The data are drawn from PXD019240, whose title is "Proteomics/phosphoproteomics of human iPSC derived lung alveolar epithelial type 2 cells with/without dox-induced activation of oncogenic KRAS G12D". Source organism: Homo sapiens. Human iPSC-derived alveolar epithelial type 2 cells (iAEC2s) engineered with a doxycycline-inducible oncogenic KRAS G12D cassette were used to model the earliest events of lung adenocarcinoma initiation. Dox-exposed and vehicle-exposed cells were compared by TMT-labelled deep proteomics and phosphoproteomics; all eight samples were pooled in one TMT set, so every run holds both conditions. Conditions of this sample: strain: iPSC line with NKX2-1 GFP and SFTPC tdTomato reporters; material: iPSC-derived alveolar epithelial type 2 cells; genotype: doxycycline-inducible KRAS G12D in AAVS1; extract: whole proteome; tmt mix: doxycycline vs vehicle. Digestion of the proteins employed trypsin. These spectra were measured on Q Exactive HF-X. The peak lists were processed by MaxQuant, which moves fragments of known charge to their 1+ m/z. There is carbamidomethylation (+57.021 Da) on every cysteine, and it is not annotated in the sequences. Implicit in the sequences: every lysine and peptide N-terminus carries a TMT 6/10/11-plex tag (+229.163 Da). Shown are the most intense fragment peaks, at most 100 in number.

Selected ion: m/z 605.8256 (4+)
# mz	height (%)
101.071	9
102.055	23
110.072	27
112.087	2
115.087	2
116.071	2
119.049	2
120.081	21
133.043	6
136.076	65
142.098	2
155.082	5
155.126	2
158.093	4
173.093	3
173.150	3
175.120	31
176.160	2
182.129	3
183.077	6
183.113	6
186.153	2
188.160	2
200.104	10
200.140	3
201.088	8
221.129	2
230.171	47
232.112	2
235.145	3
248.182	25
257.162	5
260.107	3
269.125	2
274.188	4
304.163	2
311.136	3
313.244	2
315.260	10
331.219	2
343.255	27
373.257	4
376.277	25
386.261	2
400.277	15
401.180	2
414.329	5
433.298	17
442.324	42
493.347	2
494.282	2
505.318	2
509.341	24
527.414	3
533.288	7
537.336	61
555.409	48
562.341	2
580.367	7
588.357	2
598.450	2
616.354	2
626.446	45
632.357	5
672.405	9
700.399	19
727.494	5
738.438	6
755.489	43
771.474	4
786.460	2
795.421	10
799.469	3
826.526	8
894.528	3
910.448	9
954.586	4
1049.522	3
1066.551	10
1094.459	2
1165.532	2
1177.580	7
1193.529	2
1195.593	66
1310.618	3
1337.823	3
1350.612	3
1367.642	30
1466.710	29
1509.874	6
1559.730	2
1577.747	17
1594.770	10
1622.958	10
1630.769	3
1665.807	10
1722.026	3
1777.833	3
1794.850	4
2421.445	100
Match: LVLAEAQVGDERDYVCVVR - firm
Backbone bonds with an ion: 18 of 18
Protein match: Basal cell adhesion molecule (BCAM, P50895)
Residues: 110-128
Species: Homo sapiens
Precursor neutral mass: 2419.273 Da
Fragment ions:
- 101.071: imm(Q)
- 102.055: imm(E)
- 112.087: imm(R-NH3)
- 133.043: imm(C(cam))
- 136.076: imm(Y)
- 158.093: y1-NH3
- 173.093: int. AE-CO
- 175.120: y1
- 183.077: int. AE-H2O
- 200.104: int. AQ
- 201.088: int. AE
- 230.171: cleaved tag
- 232.112: int. VC-CO
- 257.162: y2-NH3
- 260.107: int. VC
- 274.188: y2
- 315.260: a1
- 343.255: b1
- 373.257: y3
- 401.180: int. DER
- 414.329: a2
- 442.324: b2
- 527.414: a3
- 533.288: y4
- 555.409: b3
- 598.450: a4
- 626.446: b4
- 632.357: y5
- 727.494: a5
- 755.489: b5
- 795.421: y6
- 826.526: b6
- 910.448: y7
- 954.586: b7
- 1049.522: y8-NH3
- 1066.551: y8
- 1177.580: y9-H2O
- 1195.593: y9
- 1310.618: y10
- 1350.612: y11-NH3
- 1367.642: y11
- 1466.710: y12
- 1577.747: y13-NH3
- 1594.770: y13
- 1665.807: y14
- 1777.833: y15-NH3
- 1794.850: y15